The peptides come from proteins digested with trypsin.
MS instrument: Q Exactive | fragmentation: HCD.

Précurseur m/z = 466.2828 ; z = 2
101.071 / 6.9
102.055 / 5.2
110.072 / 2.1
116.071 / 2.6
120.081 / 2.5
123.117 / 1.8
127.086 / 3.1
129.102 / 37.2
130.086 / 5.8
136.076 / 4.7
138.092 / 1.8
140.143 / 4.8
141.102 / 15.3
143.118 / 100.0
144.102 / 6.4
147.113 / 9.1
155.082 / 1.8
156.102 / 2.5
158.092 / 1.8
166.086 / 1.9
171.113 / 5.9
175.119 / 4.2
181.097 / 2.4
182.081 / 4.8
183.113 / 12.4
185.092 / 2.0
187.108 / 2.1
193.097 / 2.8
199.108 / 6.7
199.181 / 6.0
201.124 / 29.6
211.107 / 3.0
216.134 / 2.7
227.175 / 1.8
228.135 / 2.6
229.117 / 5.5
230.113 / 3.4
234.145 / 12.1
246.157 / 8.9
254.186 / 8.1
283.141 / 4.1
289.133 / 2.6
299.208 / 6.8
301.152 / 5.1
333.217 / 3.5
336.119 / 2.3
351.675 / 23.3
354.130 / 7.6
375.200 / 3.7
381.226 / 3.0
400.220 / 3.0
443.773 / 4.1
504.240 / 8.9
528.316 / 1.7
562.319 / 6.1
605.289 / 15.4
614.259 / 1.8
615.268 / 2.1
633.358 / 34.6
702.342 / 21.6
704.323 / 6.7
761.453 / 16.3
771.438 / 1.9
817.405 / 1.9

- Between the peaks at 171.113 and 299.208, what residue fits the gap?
  Gap 128.095: lysine (K), residue mass 128.095.

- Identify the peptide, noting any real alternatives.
  [Carbamidomethyl]-LKATQVSK (prob. 90%)

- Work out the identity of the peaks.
  - y(1), 147.113
- y(2), 234.145
- y(3), 333.217
- y(5), 562.319
- y(6), 633.358
- y(7), 761.453
- y(7)^2, 381.226
- b(1), 171.113
- b(2), 299.208
- y(1)-H2O, 129.102
- y(1)-NH3, 130.086
- y(2)-H2O, 216.134
- a(1), 143.118
- ATQ-H2O internal, 283.141
- ATQ internal, 301.152
- ATQV internal, 400.220
- imm Q, 101.071

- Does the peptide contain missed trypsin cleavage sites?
  Yes: after K2 (1 in all).

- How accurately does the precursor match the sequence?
  m/z (calc) = 466.2822; error = +1.3 ppm.

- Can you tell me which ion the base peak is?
  mz=143.118; ion=a(1); description=the first residue (L), charge 1+, minus CO